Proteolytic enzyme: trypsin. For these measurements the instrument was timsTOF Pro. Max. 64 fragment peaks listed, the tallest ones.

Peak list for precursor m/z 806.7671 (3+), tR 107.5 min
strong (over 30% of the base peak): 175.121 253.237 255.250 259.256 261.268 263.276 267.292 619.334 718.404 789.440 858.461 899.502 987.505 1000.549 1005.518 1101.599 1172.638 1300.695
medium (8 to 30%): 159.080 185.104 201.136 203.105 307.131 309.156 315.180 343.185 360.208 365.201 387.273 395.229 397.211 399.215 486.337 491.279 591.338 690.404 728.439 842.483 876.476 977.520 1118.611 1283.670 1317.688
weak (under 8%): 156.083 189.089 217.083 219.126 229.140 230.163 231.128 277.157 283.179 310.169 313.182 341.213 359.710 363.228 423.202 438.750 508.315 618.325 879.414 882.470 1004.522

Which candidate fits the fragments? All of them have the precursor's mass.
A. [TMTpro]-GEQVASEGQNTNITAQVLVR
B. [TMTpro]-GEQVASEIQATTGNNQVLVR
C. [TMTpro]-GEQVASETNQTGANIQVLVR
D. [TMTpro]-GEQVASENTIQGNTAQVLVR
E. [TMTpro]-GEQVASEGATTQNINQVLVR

Option B, [TMTpro]-GEQVASEIQATTGNNQVLVR.

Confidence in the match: secure, 99%
Interpreted peaks: 175.12 [y1] | 217.08 [internal-SE] | 387.27 [y3] | 486.34 [y4] | 491.28 [b2] | 591.34 [a3] | 619.33 [b3] | 718.40 [b4] | 728.44 [y6] | 789.44 [b5] | 842.48 [y7] | 858.46 [b6-H2O] | 876.48 [b6] | 882.47 [y8-NH3] | 899.50 [y8] | 977.52 [a7] | 987.51 [b7-H2O] | 1000.55 [y9] | 1005.52 [b7] | 1101.60 [y10] | 1118.61 [b8] | 1172.64 [y11] | 1283.67 [y12-NH3] | 1300.70 [y12] | 1317.69 [b10]